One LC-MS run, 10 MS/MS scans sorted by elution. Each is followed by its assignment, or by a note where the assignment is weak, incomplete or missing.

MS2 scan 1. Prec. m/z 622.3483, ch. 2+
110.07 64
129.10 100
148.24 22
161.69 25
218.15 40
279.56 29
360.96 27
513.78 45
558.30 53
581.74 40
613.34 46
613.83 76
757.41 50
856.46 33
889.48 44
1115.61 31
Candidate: KGTTVVMATHAK
How sure: 0.90
Fragment matches: 218.15 [y2]; 757.41 [y7]; 856.46 [y8]; 1115.61 [y11]; 558.30 [y11++]; 889.48 [b9]; 513.78 [b10++]; 129.10 [y1-H2O]; 613.34 [precursor-H2O++]; 613.83 [precursor-NH3++]; 110.07 [Imm-H]

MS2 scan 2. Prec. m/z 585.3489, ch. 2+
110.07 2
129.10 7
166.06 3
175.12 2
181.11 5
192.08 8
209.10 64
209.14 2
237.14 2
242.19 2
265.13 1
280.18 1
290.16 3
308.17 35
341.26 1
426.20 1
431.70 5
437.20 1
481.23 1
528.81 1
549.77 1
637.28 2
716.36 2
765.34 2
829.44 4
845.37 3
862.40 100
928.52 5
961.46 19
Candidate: LKVLANADTPK
How sure: 0.90
Fragment matches: 716.36 [y7]; 829.44 [y8]; 928.52 [y9]; 528.81 [y10++]; 242.19 [b2]; 341.26 [b3]; 129.10 [y1-H2O]
Looks chimeric with: AHVPQAEMMR/2 at m/z 585.28, with 175.12 [y1]; 209.10 [b2]; 308.17 [b3]; 437.20 [y3]; 637.28 [y5]; 765.34 [y6]; 862.40 [y7]; 961.46 [y8]

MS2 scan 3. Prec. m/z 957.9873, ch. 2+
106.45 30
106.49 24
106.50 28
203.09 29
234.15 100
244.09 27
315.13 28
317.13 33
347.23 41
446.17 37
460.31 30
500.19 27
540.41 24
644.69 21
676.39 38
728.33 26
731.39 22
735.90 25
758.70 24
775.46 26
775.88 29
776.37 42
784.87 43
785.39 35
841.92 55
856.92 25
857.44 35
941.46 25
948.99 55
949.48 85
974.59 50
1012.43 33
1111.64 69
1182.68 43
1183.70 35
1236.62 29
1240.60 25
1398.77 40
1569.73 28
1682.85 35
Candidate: MANEATDAHAKVSELISK
How sure: 0.99
Fragment matches: 234.15 [y2]; 347.23 [y3]; 460.31 [y4]; 676.39 [y6]; 775.46 [y7]; 974.59 [y9]; 1111.64 [y10]; 1182.68 [y11]; 1398.77 [y13]; 203.09 [b2]; 317.13 [b3]; 446.17 [b4]; 1012.43 [b10]; 728.33 [b14++]; 784.87 [b15++]; 500.19 [b5-NH3]; 776.37 [b15-NH3++]; 948.99 [precursor-H2O++]; 949.48 [precursor-NH3++]; 244.09 [int NE]; 315.13 [int ANE]

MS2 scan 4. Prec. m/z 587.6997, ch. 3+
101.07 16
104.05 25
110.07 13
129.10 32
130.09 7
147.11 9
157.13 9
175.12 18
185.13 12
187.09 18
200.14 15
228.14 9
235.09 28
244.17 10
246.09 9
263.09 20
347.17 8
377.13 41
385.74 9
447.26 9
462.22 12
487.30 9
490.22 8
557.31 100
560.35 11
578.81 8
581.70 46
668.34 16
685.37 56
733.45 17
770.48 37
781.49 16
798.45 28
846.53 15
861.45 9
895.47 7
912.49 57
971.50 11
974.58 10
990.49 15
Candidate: QALARPILQPLLGKDK
How sure: 0.90
Fragment matches: 147.11 [y1]; 447.26 [y4]; 560.35 [y5]; 770.48 [y7]; 385.74 [y7++]; 781.49 [y14++]; 129.10 [y1-H2O]; 130.09 [y1-NH3]; 733.45 [b7-NH3]; 846.53 [b8-NH3]; 974.58 [b9-NH3]; 487.30 [b9-H2O++]; 101.07 [a1]; 581.70 [precursor-H2O+++]

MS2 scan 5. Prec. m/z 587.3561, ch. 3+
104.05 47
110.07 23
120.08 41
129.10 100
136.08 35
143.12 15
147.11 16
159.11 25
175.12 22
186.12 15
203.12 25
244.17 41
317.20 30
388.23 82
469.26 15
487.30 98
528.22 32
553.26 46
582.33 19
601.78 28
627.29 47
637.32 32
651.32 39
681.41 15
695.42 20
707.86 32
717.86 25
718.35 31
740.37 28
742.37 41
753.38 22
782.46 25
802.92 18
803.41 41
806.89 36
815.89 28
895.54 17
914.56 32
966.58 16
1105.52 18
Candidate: LGKPAVEVALTVLHAGGK
How sure: 0.90
Fragment matches: 147.11 [y1]; 469.26 [y5]; 681.41 [y7]; 782.46 [y8]; 895.54 [y9]; 966.58 [y10]; 695.42 [b7]; 129.10 [y1-H2O]; 186.12 [y2-H2O]; 143.12 [a2]; 110.07 [Imm-H]

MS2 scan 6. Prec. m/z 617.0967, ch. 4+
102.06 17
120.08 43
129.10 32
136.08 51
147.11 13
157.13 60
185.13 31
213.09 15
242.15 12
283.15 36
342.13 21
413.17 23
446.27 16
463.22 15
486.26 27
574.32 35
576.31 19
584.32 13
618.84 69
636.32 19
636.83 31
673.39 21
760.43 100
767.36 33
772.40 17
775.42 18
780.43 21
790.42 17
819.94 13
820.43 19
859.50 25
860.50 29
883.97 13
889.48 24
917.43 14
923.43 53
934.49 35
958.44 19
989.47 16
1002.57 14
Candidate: KGDFLGATVQVIPHITNEIKER
How sure: 0.60
Fragment matches: 1002.57 [y8]; 618.84 [y10++]; 673.39 [y18+++]; 790.42 [b8]; 889.48 [b9]; 283.15 [b3-H2O]; 772.40 [b8-H2O]; 780.43 [b15-NH3++]; 242.15 [int LGA]; 102.06 [Imm-E]; 120.08 [Imm-F]
Looks chimeric with: ALYDLPDEAVSVQAVEK/3 at m/z 616.32, with 147.11 [y1]; 185.13 [b2]; 446.27 [y4]; 463.22 [b4]; 574.32 [y5]; 576.31 [b5]; 760.43 [y7]; 859.50 [y8]; 917.43 [b8]

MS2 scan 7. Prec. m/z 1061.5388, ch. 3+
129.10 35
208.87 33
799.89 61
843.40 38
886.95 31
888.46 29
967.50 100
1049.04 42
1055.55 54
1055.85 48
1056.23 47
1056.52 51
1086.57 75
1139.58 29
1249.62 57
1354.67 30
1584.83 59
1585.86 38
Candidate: LVLRDIDISSAAGWSPHDYPTPLMAGTGNK
How sure: 0.60
Fragment matches: 888.46 [y9]; 1086.57 [y11]; 1249.62 [y12]; 799.89 [y15++]; 843.40 [y16++]; 1584.83 [b15]; 967.50 [b18++]; 1049.04 [b19++]; 129.10 [y1-H2O]; 1139.58 [b21-NH3++]; 1055.55 [precursor-H2O+++]; 1055.85 [precursor-NH3+++]

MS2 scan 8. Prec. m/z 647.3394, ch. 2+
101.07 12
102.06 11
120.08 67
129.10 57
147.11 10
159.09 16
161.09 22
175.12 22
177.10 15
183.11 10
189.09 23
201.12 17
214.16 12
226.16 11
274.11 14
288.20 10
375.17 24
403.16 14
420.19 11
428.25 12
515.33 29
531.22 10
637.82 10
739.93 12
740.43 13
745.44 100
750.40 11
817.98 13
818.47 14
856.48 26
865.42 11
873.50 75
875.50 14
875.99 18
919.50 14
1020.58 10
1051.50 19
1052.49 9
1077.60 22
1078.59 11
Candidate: ESGFQVMNLLR
How sure: 0.99
Fragment matches: 175.12 [y1]; 288.20 [y2]; 515.33 [y4]; 745.44 [y6]; 873.50 [y7]; 1020.58 [y8]; 1077.60 [y9]; 274.11 [b3]; 856.48 [y7-NH3]; 403.16 [b4-H2O]; 531.22 [b5-H2O]; 102.06 [a1]; 189.09 [a2]; 420.19 [int SGFQ]; 101.07 [Imm-Q]; 120.08 [Imm-F]

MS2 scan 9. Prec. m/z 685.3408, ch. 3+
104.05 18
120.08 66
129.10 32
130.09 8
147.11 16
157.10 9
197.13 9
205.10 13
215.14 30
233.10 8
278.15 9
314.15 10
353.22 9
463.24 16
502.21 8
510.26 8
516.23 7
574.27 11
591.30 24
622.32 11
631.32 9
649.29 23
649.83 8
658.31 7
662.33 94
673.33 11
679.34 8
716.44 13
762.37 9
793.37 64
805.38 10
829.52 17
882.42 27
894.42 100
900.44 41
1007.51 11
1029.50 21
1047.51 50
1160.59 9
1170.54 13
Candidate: ELGVKEEDFLTMAQNAMK
How sure: 0.99
Fragment matches: 147.11 [y1]; 278.15 [y2]; 463.24 [y4]; 591.30 [y5]; 662.33 [y6]; 793.37 [y7]; 894.42 [y8]; 1007.51 [y9]; 900.44 [b8]; 1047.51 [b9]; 1160.59 [b10]; 631.32 [b11++]; 129.10 [y1-H2O]; 130.09 [y1-NH3]; 574.27 [y5-NH3]; 882.42 [b8-H2O]; 1029.50 [b9-H2O]; 622.32 [b11-H2O++]; 215.14 [a2]; 679.34 [precursor-H2O+++]; 157.10 [int GV]; 205.10 [int TM-CO]; 233.10 [int TM]; 314.15 [int AQN]; 502.21 [int KEED]; 104.05 [Imm-M]; 120.08 [Imm-F]

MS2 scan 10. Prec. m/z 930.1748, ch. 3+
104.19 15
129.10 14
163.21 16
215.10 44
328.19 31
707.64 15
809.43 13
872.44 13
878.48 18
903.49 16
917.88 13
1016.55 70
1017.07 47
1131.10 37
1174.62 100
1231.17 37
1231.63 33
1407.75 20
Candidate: DVLISGGDPLTLSDERLEYIISNLR
How sure: 0.60
Fragment matches: 1131.10 [y20++]; 1174.62 [y21++]; 1231.17 [y22++]; 215.10 [b2]; 328.19 [b3]

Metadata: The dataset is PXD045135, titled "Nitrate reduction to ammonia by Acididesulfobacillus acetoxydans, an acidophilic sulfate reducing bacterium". The specimen is from Acididesulfobacillus acetoxydans. Sample details: strain: DSM 29876; material: cells; medium: anoxic basal medium with glycerol and yeast extract; time: mid-exponential phase; treatment: nitrate as electron acceptor (20 mM nitrate). Digestion was done with trypsin. Data were collected with HCD fragmentation on Orbitrap Exploris 480.